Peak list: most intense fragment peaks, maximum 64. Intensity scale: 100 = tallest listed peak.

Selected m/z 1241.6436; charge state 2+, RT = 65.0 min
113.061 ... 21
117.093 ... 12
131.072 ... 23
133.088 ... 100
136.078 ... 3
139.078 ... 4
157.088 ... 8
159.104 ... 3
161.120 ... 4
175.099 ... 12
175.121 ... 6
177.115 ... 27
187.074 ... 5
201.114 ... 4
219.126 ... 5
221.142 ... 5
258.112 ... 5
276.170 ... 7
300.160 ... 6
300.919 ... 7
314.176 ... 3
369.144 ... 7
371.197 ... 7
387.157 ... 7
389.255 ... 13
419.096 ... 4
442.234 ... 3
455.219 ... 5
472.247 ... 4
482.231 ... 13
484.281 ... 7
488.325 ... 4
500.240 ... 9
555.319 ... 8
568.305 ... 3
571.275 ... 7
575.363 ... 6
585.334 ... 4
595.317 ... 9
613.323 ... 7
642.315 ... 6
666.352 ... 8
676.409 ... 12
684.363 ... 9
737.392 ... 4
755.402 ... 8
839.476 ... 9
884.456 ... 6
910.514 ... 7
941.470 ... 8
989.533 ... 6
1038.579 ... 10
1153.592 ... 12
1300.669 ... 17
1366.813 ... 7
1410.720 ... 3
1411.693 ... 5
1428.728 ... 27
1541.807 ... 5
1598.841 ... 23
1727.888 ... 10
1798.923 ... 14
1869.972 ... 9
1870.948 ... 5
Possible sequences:
- EAGELLAAEGIQFDQAYTSVLTR - 0.99
Chemical formula: C109H172N28O38
Protein match: 2,3-bisphosphoglycerate-dependent phosphoglycerate mutase (gpmA, A0AB35G0W1)
Residues: 38-60
Observed mass: 2481.273 Da
Order not fixed by the main ion series: E1-G3
Assignments:
1428.728,y12
1598.841,y14
1300.669,y11
1798.923,y16
389.255,y3
482.231,b5-H2O
1153.592,y10
676.409,y6
1727.888,y15
1038.579,y9
1869.972,y17
500.240,b5
684.363,b7
839.476,y7
595.317,b6-H2O
755.402,b8
941.470,b10
666.352,b7-H2O
369.144,b4-H2O
910.514,y8
387.157,b4
371.197,internal AGEL
276.170,y2
613.323,b6
884.456,b9
575.363,y5
300.160,internal GEL
175.121,y1
642.315,y11-NH3++
187.074,internal GE
258.112,b3
1411.693,y12-NH3
1541.807,y13
585.334,a6
737.392,b8-H2O
488.325,y4
472.247,a5
1410.720,y12-H2O
136.078,imm. Y

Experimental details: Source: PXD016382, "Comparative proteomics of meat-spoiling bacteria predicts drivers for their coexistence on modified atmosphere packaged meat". Sample conditions: material: bacterial cells; medium: meat simulation medium; time: exponential growth phase. Digestion was done with trypsin. For these measurements the instrument was Q Exactive HF-X and fragmentation was done by HCD.